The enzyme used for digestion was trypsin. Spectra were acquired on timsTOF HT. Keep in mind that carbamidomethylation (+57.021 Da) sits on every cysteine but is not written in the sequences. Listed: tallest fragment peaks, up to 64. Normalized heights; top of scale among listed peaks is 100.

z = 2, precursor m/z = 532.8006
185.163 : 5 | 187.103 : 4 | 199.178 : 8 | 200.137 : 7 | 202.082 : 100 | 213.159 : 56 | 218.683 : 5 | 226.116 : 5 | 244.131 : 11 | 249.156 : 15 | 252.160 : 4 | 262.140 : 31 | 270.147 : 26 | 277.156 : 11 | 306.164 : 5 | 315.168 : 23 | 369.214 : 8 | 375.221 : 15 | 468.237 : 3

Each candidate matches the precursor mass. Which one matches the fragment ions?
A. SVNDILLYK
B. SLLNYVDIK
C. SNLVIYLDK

Choose C, SNLVIYLDK. Count the b and y ions that match: 0 for A, 1 for B and 4 for C.

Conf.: 0.95
Labelled peaks:
- b2, 202.082
- internal LV, 213.159
- y2-H2O, 244.131
- y2, 262.140
- internal IY, 277.156
- b3, 315.168
- y3, 375.221